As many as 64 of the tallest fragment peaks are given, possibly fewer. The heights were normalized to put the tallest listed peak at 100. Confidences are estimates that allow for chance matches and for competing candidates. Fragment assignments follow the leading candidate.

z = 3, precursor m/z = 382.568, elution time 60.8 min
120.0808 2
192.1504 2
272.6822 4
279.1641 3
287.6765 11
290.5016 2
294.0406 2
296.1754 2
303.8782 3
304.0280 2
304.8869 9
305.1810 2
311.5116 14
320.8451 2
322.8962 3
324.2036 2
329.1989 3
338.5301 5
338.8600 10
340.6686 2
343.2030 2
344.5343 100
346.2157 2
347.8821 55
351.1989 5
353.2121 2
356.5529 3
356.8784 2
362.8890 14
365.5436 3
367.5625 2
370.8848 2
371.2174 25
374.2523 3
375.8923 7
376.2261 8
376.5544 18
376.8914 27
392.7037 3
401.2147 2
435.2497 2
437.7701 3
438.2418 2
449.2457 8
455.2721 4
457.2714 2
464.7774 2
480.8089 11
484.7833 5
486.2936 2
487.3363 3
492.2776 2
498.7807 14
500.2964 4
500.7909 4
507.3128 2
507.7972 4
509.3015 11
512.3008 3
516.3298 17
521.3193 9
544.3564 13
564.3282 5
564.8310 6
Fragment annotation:
y3 +RAK	374.2523
y4 +I	487.3363
y5 +G	544.3564
y5 2+	272.6822
y6 2+ +F	346.2157
y8 2+ +RL	480.8089
y9 2+ +A	516.3298
b4	455.2721
b8 2+	464.7774
b9 2+ +A	500.2964
b4-NH3	438.2418
p-NH3 3+	376.8914
immonium F	120.0808
Interpretation: NARLFGIRAK, probability 0.99
PTMs: none; Molecular formula: C51H88N18O12; Theoretical neutral mass: 1144.6829 Da; Bonds covered: 8 of 9; Source protein: Large ribosomal subunit protein eL13 (RPL13, P26373); Protein positions: 188-197; Precursor neutral mass: 1144.682 Da; Order taken from the database: R3-L4

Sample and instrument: Derived from Homo sapiens. Was there a digestion step? No, the peptides were measured without protease treatment. Fragmentation type: CID.